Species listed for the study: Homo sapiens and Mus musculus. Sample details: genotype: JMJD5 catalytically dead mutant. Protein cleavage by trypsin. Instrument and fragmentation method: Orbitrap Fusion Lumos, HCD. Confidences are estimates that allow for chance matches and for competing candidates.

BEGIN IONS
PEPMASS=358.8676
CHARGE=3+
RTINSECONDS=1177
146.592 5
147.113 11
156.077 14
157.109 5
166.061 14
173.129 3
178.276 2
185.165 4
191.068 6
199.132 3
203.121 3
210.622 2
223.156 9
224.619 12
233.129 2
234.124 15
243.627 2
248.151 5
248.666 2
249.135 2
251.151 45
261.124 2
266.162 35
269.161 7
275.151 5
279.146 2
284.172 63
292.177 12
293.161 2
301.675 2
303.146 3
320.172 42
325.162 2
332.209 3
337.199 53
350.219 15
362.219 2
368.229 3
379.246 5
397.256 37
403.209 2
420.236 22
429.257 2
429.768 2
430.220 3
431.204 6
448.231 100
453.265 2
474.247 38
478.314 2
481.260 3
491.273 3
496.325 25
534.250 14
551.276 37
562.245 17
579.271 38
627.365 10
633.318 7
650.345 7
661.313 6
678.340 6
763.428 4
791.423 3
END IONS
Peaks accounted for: y1 (147.113), y2 (284.172), y3 (397.256), y3^2 (199.132), y4 (496.325), y4^2 (248.666), y5 (627.365), b2 (320.172), b3 (448.231), b3^2 (224.619), b4 (579.271), b5 (678.340), b6 (791.423), y2-H2O (266.162), y3-H2O (379.246), y4-H2O (478.314), b2-NH3 (303.146), b3-H2O (430.220), b3-NH3 (431.204), b4-NH3 (562.245), b5-NH3 (661.313), a2 (292.177), a3 (420.236), a4 (551.276), a5 (650.345), a6 (763.428), IH-CO internal (223.156), IH internal (251.151), VIH internal (350.219), MVIH internal (481.260)
ID: RYQMVIHK
Assignment confidence: 99%
Monoisotopic mass: 1073.5804 Da; Error: +0.5 ppm; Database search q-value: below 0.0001; Protein: Arginyl-tRNA--protein transferase 1 (ATE1, O95260); Protein positions: 297-304